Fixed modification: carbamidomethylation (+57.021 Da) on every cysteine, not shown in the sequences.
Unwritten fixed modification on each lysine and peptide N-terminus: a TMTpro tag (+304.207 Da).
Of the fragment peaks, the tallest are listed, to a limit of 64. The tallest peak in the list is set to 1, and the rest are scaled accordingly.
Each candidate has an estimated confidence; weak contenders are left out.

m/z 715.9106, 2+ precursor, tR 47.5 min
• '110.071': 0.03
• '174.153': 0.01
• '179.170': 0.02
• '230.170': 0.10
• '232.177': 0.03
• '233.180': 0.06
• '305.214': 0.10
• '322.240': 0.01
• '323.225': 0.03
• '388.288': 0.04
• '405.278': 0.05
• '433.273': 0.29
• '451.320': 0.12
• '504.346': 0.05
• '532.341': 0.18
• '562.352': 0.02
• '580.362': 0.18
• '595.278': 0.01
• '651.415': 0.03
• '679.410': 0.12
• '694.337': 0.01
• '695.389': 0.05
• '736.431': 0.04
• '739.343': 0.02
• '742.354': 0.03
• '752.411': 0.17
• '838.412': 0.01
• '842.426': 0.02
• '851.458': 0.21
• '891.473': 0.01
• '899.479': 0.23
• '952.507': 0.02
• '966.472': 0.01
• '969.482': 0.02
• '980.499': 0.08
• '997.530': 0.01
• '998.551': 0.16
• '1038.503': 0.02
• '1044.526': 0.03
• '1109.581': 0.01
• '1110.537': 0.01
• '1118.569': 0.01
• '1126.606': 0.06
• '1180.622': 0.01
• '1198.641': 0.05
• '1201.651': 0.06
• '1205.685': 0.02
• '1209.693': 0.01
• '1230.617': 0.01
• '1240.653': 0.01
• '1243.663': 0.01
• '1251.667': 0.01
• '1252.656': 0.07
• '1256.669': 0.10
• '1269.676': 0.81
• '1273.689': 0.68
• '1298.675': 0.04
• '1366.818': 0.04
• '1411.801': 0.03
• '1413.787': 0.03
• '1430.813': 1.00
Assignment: QVFGDEK (confidence 0.99)
Modifications: only the fixed ones
Formula: C52[13C]14H105N11[15N]4O19
Monoisotopic mass: 1429.8062 Da
Precursor mass error: +0.3 ppm
Share of listed intensity explained: 54%
Measured neutral mass: 1429.807 Da
Order taken from the database: none
Identified fragments:
• '110.071': 0.03 [?]
• '174.153': 0.01 [?]
• '179.170': 0.02 [?]
• '230.170': 0.10 [?]
• '232.177': 0.03 [?]
• '233.180': 0.06 [?]
• '305.214': 0.10 [intact tag]
• '322.240': 0.01 [?]
• '323.225': 0.03 [?]
• '388.288': 0.04 [?]
• '405.278': 0.05 [a1]
• '433.273': 0.29 [b1]
• '451.320': 0.12 [y1]
• '504.346': 0.05 [a2]
• '532.341': 0.18 [b2]
• '562.352': 0.02 [y2-H2O]
• '580.362': 0.18 [y2]
• '595.278': 0.01 [?]
• '651.415': 0.03 [a3]
• '679.410': 0.12 [b3]
• '694.337': 0.01 [?]
• '695.389': 0.05 [y3]
• '736.431': 0.04 [b4]
• '739.343': 0.02 [?]
• '742.354': 0.03 [?]
• '752.411': 0.17 [y4]
• '838.412': 0.01 [?]
• '842.426': 0.02 [?]
• '851.458': 0.21 [b5]
• '891.473': 0.01 [?]
• '899.479': 0.23 [y5]
• '952.507': 0.02 [a6]
• '966.472': 0.01 [?]
• '969.482': 0.02 [?]
• '980.499': 0.08 [b6]
• '997.530': 0.01 [?]
• '998.551': 0.16 [y6]
• '1038.503': 0.02 [?]
• '1044.526': 0.03 [?]
• '1109.581': 0.01 [?]
• '1110.537': 0.01 [?]
• '1118.569': 0.01 [?]
• '1126.606': 0.06 [?]
• '1180.622': 0.01 [?]
• '1198.641': 0.05 [?]
• '1201.651': 0.06 [?]
• '1205.685': 0.02 [?]
• '1209.693': 0.01 [?]
• '1230.617': 0.01 [?]
• '1240.653': 0.01 [?]
• '1243.663': 0.01 [?]
• '1251.667': 0.01 [?]
• '1252.656': 0.07 [?]
• '1256.669': 0.10 [?]
• '1269.676': 0.81 [?]
• '1273.689': 0.68 [?]
• '1298.675': 0.04 [?]
• '1366.818': 0.04 [?]
• '1411.801': 0.03 [?]
• '1413.787': 0.03 [?]
• '1430.813': 1.00 [precursor]

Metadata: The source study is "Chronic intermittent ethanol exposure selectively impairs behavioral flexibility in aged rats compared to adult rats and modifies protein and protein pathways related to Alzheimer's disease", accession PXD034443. Species of origin: Rattus norvegicus. The sample: material: hippocampus; time: aged (70 weeks old at start); tmt mix: ethanol gavage and water gavage rats; fraction: 1. The protease used was trypsin. Recorded on Q Exactive HF.